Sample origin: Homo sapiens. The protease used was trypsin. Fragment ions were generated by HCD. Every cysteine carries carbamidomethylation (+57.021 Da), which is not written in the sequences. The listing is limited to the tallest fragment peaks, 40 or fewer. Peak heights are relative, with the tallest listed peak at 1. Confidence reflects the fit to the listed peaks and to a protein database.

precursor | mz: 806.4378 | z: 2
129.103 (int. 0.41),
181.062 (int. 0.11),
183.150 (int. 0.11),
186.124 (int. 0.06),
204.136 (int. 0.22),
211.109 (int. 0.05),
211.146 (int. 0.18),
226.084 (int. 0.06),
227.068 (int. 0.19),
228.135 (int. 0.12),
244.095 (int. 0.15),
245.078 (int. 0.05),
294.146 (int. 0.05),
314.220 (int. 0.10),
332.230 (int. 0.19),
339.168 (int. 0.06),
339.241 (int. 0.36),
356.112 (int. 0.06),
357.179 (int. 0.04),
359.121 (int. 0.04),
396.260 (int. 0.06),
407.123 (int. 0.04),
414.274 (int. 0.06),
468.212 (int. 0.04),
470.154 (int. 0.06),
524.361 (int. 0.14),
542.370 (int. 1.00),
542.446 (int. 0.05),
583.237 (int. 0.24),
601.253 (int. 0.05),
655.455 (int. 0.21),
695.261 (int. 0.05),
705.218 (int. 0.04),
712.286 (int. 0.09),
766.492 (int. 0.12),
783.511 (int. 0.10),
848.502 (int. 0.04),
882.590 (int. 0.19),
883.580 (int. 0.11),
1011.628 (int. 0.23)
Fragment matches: 129.103 is y1-H2O+; 183.150 is internal IP-CO; 186.124 is y2-H2O+; 204.136 is y2+; 211.146 is internal IP; 226.084 is internal EN-H2O; 227.068 is b2-H2O+; 228.135 is internal NL; 244.095 is internal EN; 245.078 is b2+; 314.220 is y3-H2O+; 332.230 is y3+; 339.168 is internal ENL-H2O; 339.241 is internal PLK; 356.112 is b3-H2O+; 357.179 is internal ENL; 359.121 is internal DEN; 396.260 is internal PLKG; 470.154 is b4-H2O+; 542.370 is y5+; 583.237 is b5-H2O+; 601.253 is b5+; 655.455 is y6+; 712.286 is b6-H2O+; 766.492 is y7-NH3+; 783.511 is y7+; 882.590 is y8+; 1011.628 is y9+
Candidate: EDENLEVQIPLKGK, 99%
Mods: none | Monoisotopic mass: 1610.8516 Da | Explained intensity: 86% | Bonds covered: 8 of 13 | Source protein: Protocadherin-20 (PCDH20, Q8N6Y1) | Residues: 922-935 | Species: Homo sapiens | Precursor neutral mass: 1610.861 Da